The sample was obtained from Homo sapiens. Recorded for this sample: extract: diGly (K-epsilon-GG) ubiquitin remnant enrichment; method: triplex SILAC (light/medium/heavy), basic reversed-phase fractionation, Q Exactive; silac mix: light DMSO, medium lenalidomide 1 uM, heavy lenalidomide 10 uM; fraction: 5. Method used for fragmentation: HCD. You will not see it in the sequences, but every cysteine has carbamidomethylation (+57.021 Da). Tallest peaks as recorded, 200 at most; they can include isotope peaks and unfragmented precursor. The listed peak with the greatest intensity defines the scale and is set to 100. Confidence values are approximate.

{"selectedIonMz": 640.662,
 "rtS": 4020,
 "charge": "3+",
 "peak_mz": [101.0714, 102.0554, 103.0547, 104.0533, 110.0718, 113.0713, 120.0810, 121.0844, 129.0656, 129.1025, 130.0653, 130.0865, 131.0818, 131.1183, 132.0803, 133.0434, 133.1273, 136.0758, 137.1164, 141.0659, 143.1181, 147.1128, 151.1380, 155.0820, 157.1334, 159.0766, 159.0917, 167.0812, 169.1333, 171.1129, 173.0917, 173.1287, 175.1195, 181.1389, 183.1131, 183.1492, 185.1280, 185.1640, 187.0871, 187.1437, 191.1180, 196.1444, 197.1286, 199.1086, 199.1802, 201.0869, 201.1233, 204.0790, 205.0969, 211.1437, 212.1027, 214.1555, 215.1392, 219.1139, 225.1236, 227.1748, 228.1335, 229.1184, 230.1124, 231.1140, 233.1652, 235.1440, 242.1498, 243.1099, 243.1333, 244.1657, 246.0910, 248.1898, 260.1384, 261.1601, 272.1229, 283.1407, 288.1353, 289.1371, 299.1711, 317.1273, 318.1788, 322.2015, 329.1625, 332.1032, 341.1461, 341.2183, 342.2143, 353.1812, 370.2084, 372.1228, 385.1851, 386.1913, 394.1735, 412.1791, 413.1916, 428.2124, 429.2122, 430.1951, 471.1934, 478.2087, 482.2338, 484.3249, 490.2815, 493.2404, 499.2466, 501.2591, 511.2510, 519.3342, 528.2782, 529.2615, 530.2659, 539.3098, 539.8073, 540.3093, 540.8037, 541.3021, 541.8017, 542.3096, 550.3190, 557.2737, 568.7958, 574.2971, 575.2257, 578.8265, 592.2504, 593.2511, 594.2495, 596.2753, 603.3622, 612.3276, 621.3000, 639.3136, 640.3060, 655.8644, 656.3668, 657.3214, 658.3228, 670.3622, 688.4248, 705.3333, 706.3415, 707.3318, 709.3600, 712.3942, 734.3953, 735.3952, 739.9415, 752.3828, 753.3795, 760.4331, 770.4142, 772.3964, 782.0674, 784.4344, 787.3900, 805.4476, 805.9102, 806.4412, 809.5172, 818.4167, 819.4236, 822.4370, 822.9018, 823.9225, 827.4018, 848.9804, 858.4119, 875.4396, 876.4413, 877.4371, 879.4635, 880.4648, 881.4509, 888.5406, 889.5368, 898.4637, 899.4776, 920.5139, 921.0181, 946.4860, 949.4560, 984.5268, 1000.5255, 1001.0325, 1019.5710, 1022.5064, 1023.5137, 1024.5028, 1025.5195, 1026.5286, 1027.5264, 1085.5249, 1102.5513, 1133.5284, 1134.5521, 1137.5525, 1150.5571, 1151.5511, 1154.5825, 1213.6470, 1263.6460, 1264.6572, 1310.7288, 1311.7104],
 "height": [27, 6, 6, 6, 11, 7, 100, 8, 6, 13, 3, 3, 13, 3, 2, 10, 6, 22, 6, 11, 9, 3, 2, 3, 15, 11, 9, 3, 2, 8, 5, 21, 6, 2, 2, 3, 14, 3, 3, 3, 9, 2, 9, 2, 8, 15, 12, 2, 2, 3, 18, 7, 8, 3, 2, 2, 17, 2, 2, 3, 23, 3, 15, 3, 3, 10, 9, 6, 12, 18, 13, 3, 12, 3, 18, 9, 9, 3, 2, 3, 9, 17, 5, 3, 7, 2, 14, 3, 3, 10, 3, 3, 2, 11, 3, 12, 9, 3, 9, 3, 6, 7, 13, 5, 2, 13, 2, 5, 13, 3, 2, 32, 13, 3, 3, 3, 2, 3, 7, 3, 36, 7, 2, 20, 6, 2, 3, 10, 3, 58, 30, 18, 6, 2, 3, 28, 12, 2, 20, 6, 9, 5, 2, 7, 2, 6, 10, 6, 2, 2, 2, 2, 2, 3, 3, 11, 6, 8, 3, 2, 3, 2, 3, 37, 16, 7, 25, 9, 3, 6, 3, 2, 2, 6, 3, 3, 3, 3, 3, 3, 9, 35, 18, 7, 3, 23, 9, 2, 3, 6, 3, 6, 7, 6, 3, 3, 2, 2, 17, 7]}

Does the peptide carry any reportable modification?
No, nothing to report.

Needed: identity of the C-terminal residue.
Lysine (K).

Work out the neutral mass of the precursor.
The expression (m/z − 1.00728) × 3 evaluates to 1918.964 Da.

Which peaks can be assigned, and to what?
147.11	y1+ +K
261.16	y2+ +N
131.08	y2++
318.18	y3+ +G
478.21	y4+ +C
592.25	y5+ +N
705.33	y6+ +I
818.42	y7+ +L
875.44	y8+ +G
1022.51	y9+ +F
1150.56	y10+ +Q
1263.65	y11+ +I
881.45	y16++
159.08	b2+ +GT
230.11	b3+ +A
430.20	b5+ +EA
529.26	b6+ +V
657.32	b7+ +Q
770.41	b8+ +I
898.46	b9+ +Q
1102.55	b11+ +FG
129.10	y1-H2O+
130.09	y1-NH3+
575.23	y5-NH3+
858.41	y8-NH3+
1133.53	y10-NH3+
141.07	b2-H2O+
212.10	b3-H2O+
341.15	b4-H2O+
412.18	b5-H2O+
511.25	b6-H2O+
752.38	b8-H2O+
1085.52	b11-NH3+
1310.73	b13-H2O+
1311.71	b13-NH3+
272.12	int AEA
299.17	int AVQ
332.10	int NCG
341.22	int VQI
370.21	int QIQ
428.21	int EAVQ
101.07	Q immonium
102.06	E immonium
120.08	F immonium
133.04	C(cam) immonium
121.08	F immonium isotope
530.27	b6+ isotope
593.25	y5+ isotope
594.25	y5+ 2nd isotope
658.32	b7+ isotope
706.34	y6+ isotope
753.38	b8-H2O+ isotope
819.42	y7+ isotope
876.44	y8+ isotope
877.44	y8+ 2nd isotope
1023.51	y9+ isotope
1151.55	y10+ isotope
1264.66	y11+ isotope

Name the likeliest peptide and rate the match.
GTAEAVQIQFGLINCGNK (very high, 99%)

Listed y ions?
y1, y2, y3, y4, y5, y6, y7, y8, y9, y10, y11 and y16.